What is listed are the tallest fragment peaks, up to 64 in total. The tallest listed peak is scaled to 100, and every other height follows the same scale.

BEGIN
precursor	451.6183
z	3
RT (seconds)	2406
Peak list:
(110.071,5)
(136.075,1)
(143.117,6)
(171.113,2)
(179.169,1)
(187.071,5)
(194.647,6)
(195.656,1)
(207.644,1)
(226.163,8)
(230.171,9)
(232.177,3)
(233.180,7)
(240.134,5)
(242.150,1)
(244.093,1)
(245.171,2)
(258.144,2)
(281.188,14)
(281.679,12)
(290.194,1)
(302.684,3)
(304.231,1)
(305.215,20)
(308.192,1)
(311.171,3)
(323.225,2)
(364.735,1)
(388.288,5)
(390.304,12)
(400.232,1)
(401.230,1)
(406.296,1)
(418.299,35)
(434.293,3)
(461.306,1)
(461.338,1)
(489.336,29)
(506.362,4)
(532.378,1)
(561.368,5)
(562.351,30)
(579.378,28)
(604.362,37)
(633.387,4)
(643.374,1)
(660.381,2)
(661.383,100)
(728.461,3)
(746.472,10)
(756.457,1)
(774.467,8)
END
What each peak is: y1++ (226.163), y2 (579.378), y2++ (290.194), b1 (418.299), b2 (489.336), b3 (604.362), b4 (661.383), b5 (774.467), y1-NH3 (434.293), y2-H2O (561.368), y2-NH3 (562.351), y2-NH3++ (281.679), b4-H2O (643.374), b5-H2O (756.457), a1 (390.304), a2 (461.338), a4 (633.387), a5 (746.472), GL-CO internal (143.117), GL internal (171.113), AD internal (187.071), LQ internal (242.150), ADG internal (244.093), cleaved tag (305.215)
Possible sequences: {"[TMTpro]-LADGLQK[TMTpro]": "confident"}
Mods: a TMTpro tag on the N-terminus and a TMTpro tag on K7; Chemical formula: C48[13C]14H107N11[15N]4O17; Calculated mass: 1351.8320 Da; Precursor error: +0.8 ppm; Matched intensity: 80%; Bond coverage: 6 of 6; Source protein: Junction plakoglobin (JUP, P14923); Residues: 266-272; Species: Homo sapiens; Measured neutral mass: 1351.833 Da; Order not shown by the fragments: none

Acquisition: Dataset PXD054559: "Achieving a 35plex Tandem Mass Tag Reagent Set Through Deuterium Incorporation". The analysed material came from Homo sapiens. Conditions of this sample: material: cells. Cleaved with trypsin. Ions fragmented via HCD.